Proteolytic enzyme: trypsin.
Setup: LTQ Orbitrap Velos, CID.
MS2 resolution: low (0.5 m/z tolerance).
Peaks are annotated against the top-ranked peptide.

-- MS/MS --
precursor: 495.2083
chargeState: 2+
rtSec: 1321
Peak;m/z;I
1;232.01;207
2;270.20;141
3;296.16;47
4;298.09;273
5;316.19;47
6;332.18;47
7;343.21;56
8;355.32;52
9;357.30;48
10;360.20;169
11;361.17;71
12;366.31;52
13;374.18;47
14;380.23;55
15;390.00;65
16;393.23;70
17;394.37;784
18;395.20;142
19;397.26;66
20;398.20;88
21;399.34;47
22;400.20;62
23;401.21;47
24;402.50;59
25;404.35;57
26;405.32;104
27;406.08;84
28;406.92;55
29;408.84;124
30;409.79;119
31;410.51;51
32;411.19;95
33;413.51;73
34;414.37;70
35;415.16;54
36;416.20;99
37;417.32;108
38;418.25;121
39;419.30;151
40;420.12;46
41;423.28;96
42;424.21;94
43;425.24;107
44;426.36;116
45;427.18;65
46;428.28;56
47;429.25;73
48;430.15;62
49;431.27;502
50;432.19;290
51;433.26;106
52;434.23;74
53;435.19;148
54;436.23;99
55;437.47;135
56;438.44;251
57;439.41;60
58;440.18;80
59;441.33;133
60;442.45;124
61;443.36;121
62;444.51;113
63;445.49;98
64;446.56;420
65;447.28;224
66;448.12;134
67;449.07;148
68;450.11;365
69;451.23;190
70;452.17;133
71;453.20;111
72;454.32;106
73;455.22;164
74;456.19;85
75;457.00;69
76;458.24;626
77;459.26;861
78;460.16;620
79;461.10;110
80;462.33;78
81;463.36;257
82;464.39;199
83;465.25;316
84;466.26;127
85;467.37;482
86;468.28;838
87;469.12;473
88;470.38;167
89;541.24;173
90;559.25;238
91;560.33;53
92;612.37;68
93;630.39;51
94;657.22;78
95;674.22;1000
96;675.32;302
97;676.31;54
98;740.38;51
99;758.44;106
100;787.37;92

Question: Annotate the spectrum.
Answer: 232.01 y2, 298.09 b3-H2O, 316.19 b3, 343.21 y3-NH3, 360.20 y3, 394.37 y6(2+), 431.27 y4, 559.25 b4, 560.33 b4 13C, 657.22 y5-NH3, 674.22 y5, 675.32 y5 13C, 787.37 y6

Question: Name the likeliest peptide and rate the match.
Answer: {"DSLY(ph)AQGR": "99%"}

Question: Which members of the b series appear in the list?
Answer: b3 and b4.

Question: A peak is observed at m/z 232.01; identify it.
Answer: m/z 232.01 is due to y2, that is, the last 2 residues (GR), charge 1+.

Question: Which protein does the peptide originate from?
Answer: Ribosomal protein eL42-like (RPL36AL, Q969Q0), residues 31 to 38.